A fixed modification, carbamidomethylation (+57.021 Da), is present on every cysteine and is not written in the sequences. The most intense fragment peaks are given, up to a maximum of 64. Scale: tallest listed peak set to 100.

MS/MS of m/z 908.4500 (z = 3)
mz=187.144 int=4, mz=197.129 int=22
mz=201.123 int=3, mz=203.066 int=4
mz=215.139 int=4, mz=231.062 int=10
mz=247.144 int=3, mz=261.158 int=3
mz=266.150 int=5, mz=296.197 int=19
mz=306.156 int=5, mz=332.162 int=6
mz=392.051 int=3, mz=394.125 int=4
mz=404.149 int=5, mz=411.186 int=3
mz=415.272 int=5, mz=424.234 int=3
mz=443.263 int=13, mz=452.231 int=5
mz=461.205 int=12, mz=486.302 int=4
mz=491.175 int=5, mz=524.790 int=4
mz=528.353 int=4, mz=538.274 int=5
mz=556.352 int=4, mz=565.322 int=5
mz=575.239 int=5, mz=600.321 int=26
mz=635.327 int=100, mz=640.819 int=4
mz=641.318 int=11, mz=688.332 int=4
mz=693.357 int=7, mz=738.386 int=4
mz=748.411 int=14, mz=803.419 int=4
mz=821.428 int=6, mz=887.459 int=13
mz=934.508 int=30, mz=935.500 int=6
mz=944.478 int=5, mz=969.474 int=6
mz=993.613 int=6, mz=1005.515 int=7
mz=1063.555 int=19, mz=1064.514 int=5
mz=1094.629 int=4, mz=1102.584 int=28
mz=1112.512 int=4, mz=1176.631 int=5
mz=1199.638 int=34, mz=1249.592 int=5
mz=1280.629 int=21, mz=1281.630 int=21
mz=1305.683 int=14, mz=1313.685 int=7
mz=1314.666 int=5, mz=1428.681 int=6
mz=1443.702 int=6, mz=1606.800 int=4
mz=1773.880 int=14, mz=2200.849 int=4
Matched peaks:
y4 538.274
y5 635.327
y6 748.411
y8 1005.515
y9 1102.584
y10 1199.638
y10²⁺ 600.321
y11 1314.666
y12 1443.702
y16²⁺ 944.478
b2 231.062
b3 394.125
b4 491.175
b11 1280.629
a2 203.066
int(PV) 197.129
int(VF) 247.144
int(FL) 261.158
int(PPA) 266.150
int(PVV) 296.197
int(PAY) 332.162
int(PVVF) 443.263
int(PPAW) 452.231
int(PAYE) 461.205
int(PVVFL) 556.352
b11 isotope 1281.630
Call: DDYPVVFLPAYEN(deam)PPAWIPPHER, 0.60 / DDYPVVFLPAYENPPAWIPPHER via the M+1 peak, 0.40
A deamidated peptide is hard to tell from a heavier isotope of the unmodified one.
Protein: PDZ domain-containing protein 11 (PDZD11, Q5EBL8); Position in protein: 8-30; Measured neutral mass: 2722.328 Da

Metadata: The sample material stems from Homo sapiens. Conditions of this sample: material: colon mucosa biopsy (sigmoid); clinical group: ulcerative colitis (non-inflamed tissue); method: nanoLC C18, Q Exactive Plus, positive DDA, label-free. Ions fragmented via HCD.